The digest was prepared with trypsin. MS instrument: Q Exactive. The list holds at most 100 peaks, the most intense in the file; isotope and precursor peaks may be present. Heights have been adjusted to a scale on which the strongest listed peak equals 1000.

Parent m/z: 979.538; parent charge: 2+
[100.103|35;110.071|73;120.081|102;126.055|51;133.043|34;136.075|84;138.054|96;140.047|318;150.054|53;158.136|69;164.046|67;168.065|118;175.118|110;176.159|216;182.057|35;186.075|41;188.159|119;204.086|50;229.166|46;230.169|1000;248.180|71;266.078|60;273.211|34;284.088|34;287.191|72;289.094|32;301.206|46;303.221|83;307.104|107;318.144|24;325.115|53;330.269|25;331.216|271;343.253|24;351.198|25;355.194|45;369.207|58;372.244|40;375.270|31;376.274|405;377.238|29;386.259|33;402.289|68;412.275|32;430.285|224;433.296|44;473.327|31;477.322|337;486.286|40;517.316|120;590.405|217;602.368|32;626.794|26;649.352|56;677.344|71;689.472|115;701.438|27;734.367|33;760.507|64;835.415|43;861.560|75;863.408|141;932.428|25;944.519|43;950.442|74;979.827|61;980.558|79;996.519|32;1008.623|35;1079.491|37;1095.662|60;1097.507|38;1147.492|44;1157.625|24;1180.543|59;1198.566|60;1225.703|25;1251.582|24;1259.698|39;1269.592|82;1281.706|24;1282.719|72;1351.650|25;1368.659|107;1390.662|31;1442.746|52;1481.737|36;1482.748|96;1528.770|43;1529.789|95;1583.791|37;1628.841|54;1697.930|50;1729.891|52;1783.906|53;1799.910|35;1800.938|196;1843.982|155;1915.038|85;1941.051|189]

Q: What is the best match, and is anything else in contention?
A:
1. [+229.1629]-TVSC[+57.0215]GESFTAVITK[+229.1629] (99%)

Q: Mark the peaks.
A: y1 at 376.274; y2 at 477.322; y3 at 590.405; y4 at 689.472; y5 at 760.507; y6 at 861.560; y7 at 1008.623; y8 at 1095.662; y12 at 1528.770; b1 at 331.216; b2 at 430.285; b3 at 517.316; b4 at 677.344; b5 at 734.367; b6 at 863.408; b7 at 950.442; b8 at 1097.507; b9 at 1198.566; b10 at 1269.592; b11 at 1368.659; b12 at 1481.737; b2-H2O at 412.275; b7-H2O at 932.428; b8-H2O at 1079.491; b9-H2O at 1180.543; b10-H2O at 1251.582; a1 at 303.221; a2 at 402.289; a4 at 649.352; a6 at 835.415; imm. F at 120.081; imm. C(cam) at 133.043; tag ion at 230.169

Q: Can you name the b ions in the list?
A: b1, b2, b3, b4, b5, b6, b7, b8, b9, b10, b11 and b12.

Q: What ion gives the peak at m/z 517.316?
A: Identity of m/z 517.316: b3 - the first 3 residues (TVS), charge 1+.

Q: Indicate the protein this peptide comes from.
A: X-linked retinitis pigmentosa GTPase regulator (NEMVEDRAFT_v1g163041, A7RV05), residues 297 to 310.